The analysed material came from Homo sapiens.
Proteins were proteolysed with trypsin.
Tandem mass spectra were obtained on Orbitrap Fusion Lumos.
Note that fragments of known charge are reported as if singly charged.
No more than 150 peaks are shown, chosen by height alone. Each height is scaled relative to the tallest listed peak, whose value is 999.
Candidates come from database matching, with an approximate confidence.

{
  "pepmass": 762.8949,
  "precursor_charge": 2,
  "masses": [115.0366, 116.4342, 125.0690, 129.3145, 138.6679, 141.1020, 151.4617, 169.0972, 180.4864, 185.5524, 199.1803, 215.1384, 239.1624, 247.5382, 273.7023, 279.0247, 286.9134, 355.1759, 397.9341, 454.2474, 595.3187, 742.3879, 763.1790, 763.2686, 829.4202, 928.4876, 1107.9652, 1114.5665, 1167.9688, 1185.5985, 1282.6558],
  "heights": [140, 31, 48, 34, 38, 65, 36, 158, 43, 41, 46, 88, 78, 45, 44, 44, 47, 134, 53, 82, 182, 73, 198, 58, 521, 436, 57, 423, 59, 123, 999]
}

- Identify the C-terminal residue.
  Lysine, written K.

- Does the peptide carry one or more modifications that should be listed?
  Yes, specifically a heavy SILAC label on K13.

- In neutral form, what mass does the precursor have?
  Neutral mass = 2 × (m/z − 1.00728) = 1523.775 Da.

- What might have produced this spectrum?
  - ELPAWVSFPDVEK[Label:13C(6)15N(2)] - 99%

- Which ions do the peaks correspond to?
  141.10 = internal PA-CO; 169.10 = internal PA; 215.14 = a(2); 355.18 = internal PAW; 454.25 = internal PAWV; 595.32 = y(5); 742.39 = y(6); 829.42 = y(7); 928.49 = y(8); 1114.57 = y(9); 1185.60 = y(10); 1282.66 = y(11)

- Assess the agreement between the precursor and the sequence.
  The theoretical value, m/z 762.8948, yields a relative error of +0.1 ppm.

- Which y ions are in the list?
  y5, y6, y7, y8, y9, y10 and y11.